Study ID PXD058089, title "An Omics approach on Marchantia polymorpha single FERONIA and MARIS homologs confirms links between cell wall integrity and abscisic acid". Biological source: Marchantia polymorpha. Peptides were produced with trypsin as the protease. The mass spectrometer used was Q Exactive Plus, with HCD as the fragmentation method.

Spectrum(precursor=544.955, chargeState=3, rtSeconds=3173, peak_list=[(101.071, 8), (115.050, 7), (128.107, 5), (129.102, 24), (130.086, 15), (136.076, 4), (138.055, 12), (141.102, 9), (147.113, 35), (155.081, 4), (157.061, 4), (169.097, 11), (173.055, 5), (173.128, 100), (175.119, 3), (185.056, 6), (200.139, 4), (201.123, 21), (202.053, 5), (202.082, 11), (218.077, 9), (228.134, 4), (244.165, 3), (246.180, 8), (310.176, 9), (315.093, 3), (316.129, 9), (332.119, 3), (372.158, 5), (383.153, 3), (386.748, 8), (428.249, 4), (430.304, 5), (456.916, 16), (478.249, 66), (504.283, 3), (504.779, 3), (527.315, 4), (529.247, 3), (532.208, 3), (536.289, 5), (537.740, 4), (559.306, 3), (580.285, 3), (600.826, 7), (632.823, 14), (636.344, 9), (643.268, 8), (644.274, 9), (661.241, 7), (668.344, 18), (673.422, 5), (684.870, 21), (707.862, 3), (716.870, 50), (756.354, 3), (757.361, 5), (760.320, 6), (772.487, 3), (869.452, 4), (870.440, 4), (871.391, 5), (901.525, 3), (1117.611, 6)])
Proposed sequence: TVPAM(+15.99)SEEVKDALVK 0.99
Intensity explained: 70%; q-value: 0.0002; Protein match: S1 motif domain-containing protein (AXG93_3384s1210, A0A176WEU9); Taxon: Marchantia polymorpha; Measured neutral mass: 1631.843 Da; Residues the ladder does not order: T1-V2, S6-E7, K10-D11, A12-L13
Assignments: a(2) at 173.128 | y(13)^3 at 478.249 | y(13)^2 at 716.870 | y(1) at 147.113 | y(1)-H2O at 129.102 | y(13)-CH4SO^2 at 684.870 | b(2) at 201.123 | y(12)^2 at 668.344 | y(1)-NH3 at 130.086 | y(11)^2 at 632.823 | internal-PA at 169.097 | y(12)-CH4SO^2 at 636.344 | internal-PA-CO at 141.102 | internal-PAM(+15.99) at 316.129 | y(2) at 246.180 | y(7)^2 at 386.748 | y(11)-CH4SO^2 at 600.826 | y(10) at 1117.611 | y(4) at 430.304 | y(6) at 673.422 | y(5)-H2O at 527.315 | internal-KDAL at 428.249 | y(7) at 772.487 | y(13)-H2O^2 at 707.862 | y(8) at 901.525 | y(10)^2 at 559.306 | internal-PAM(+15.99)SE at 532.208